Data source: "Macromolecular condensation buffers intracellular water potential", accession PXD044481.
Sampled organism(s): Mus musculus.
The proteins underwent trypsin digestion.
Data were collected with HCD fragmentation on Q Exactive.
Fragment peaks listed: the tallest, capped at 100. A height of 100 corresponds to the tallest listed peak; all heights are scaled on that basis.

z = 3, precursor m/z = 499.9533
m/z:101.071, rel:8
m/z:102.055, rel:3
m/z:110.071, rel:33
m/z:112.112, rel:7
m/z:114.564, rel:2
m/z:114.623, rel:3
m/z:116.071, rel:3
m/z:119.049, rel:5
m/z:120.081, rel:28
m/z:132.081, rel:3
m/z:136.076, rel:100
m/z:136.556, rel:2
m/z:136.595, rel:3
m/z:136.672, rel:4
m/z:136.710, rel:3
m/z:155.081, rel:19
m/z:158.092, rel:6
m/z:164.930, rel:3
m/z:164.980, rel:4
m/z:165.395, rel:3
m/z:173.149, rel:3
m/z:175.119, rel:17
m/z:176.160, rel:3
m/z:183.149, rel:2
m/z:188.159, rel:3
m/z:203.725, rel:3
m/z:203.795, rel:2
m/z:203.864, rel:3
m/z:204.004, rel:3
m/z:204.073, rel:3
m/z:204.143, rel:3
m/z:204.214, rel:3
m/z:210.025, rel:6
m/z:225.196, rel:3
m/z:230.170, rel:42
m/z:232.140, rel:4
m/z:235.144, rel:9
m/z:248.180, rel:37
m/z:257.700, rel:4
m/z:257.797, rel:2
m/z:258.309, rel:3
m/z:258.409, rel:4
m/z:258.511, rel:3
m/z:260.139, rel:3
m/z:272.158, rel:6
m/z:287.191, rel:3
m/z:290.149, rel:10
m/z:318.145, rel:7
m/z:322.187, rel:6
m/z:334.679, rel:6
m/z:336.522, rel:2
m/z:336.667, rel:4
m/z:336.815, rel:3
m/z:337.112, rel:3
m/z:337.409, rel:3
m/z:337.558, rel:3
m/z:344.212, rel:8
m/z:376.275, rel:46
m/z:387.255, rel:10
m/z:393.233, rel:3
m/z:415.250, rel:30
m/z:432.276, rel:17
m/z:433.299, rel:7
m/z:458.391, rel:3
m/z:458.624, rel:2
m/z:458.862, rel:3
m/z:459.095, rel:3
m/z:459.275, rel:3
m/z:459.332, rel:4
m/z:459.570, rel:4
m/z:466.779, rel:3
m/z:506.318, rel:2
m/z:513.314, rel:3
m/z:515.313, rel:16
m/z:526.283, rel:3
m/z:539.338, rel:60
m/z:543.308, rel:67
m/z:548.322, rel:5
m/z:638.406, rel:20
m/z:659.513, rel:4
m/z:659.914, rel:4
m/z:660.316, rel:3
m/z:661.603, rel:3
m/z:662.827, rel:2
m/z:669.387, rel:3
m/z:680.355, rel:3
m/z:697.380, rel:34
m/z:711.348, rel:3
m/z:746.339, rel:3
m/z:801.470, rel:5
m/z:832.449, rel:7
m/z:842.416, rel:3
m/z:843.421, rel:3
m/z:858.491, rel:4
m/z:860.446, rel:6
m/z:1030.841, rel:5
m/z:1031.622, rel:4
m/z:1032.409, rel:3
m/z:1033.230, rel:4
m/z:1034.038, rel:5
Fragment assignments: y1 +K(tmt) at 376.275, y2 +Y at 539.338, y3 +V at 638.406, y4 +Y at 801.470, y5 +G at 858.491, b1 +(tmt)-G at 287.191, b2 +G at 344.212, b3 +A at 415.250, b4 +Q at 543.308, b6 +PG at 697.380, b7 +Y at 860.446, b4-NH3 at 526.283, b6-NH3 at 680.355, b7-NH3 at 843.421, a3 at 387.255, a4 at 515.313, a6 at 669.387, a7 at 832.449, internal PG at 155.081, internal PGY at 318.145, immonium Q at 101.071, immonium Y at 136.076, tag ion at 230.170
Top candidate: (tmt)-GGAQPGYVYK(tmt) [firm]
Modifications: a TMT 6/10/11-plex tag on the N-terminus and a TMT 6/10/11-plex tag on K10 | Molecular formula: C64[13C]8H110N14[15N]2O18 | Precursor mass error: -0.8 ppm | Share of listed intensity explained: 56% | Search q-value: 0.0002 | Protein: Rho guanine nucleotide exchange factor 25 (Arhgef25, Q9CWR0) | Protein's organism: Mus musculus | Neutral mass: 1496.838 Da